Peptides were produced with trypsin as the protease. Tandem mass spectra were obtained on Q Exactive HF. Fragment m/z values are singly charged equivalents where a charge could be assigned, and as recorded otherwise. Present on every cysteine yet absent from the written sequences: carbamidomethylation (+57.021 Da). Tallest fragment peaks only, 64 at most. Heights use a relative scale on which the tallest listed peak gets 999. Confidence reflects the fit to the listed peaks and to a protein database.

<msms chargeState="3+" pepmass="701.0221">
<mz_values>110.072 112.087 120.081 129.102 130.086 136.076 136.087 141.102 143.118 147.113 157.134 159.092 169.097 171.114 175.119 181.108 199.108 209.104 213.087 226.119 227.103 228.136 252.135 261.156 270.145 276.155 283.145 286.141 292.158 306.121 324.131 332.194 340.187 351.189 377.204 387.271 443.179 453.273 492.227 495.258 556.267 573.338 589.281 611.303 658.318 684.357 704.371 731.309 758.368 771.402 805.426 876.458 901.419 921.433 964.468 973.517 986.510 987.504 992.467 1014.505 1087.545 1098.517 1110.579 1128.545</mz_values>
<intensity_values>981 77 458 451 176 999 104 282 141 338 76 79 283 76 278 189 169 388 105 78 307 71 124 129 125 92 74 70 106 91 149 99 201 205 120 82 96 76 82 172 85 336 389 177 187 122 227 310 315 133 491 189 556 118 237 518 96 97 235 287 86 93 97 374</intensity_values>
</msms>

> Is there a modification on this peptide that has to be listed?
None to report.

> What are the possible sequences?
- AIRDCDLGLNPATMGEVIR - secure, 99%

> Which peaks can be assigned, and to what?
immonium R-NH3 = 112.087 | a2 = 157.134 | y1 = 175.119 | PAT-H2O internal = 252.135 | PAT internal = 270.145 | DLG internal = 286.141 | y3 = 387.271 | b10-NH3++ = 556.267 | y5 = 573.338 | y6 = 704.371 | b6 = 731.309 | y7 = 805.426 | y8 = 876.458 | b8 = 901.419 | y9 = 973.517 | a9 = 986.510 | b9 = 1014.505 | y10 = 1087.545 | b10 = 1128.545

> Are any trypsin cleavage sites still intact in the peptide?
Yes, 1: after R3.

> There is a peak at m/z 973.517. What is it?
The signal at m/z 973.517 is annotated y9: the last 9 residues (PATMGEVIR), charge 1+.

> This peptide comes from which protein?
Ribosome-recycling factor (frr, Q0KA19), residues 82 to 100.